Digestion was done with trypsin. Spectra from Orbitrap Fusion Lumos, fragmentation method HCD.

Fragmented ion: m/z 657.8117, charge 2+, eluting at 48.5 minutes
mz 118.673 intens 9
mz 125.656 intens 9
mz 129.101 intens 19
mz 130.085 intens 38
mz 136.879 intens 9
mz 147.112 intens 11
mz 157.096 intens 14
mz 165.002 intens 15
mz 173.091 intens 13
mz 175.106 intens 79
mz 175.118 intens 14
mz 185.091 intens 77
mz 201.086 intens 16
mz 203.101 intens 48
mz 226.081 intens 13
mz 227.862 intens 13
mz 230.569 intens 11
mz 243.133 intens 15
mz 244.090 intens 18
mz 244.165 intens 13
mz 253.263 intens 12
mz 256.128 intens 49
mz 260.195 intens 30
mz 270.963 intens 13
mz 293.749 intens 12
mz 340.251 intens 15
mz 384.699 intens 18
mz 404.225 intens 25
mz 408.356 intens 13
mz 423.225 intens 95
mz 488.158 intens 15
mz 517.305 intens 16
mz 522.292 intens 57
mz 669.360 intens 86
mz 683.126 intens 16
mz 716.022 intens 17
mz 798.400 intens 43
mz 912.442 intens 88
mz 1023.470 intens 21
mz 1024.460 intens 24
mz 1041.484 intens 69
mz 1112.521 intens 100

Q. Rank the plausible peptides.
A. {"TTAENEFVM(+31.99)LK": "90%"}

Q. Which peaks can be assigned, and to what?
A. y1 (147.112), y2 (260.195), y3 (423.225), y4 (522.292), y5 (669.360), y6 (798.400), y7 (912.442), y8 (1041.484), y9 (1112.521), b2 (203.101), y1-H2O (129.101), y1-NH3 (130.085), y8-H2O (1023.470), y8-NH3 (1024.460), b2-H2O (185.091), b3-H2O (256.128), a2 (175.106), int(TA) (173.091), int(AE) (201.086), int(EN-H2O) (226.081), int(EN) (244.090)